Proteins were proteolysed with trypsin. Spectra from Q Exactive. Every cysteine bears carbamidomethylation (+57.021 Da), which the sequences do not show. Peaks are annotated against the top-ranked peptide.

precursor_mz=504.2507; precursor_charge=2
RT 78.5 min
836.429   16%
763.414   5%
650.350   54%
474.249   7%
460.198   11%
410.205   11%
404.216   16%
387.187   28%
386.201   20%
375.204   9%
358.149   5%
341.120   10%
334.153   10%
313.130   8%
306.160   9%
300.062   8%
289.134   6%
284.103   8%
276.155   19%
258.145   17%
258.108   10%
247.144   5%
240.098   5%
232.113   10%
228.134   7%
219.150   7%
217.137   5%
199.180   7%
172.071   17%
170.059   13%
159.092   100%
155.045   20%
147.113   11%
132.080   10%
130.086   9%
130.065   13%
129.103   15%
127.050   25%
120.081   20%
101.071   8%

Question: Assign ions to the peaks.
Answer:
159.092: Imm-W
650.350: y5
387.187: y3-NH3
386.201: y3-H2O
120.081: Imm-F
155.045: b2-NH3
276.155: y2
172.071: b2
258.145: y2-H2O
836.429: y6
404.216: y3
129.103: y1-H2O
147.113: y1
410.205: y6-NH3^2
341.120: b3-NH3
258.108: QE internal
334.153: WF internal
306.160: WF-CO internal
375.204: FVQ internal
130.086: y1-NH3
101.071: Imm-Q
228.134: VQ internal
219.150: FV-CO internal
240.098: QE-H2O internal
247.144: FV internal
358.149: b3

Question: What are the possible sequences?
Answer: GNWFVQEK (very strong)

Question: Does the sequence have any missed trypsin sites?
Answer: None.

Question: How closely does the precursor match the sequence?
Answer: A theoretical m/z of 504.2509 puts the error at -0.4 ppm.

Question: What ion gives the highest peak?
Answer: m/z 159.092 is labelled Imm-W, which refers to the immonium ion of tryptophan.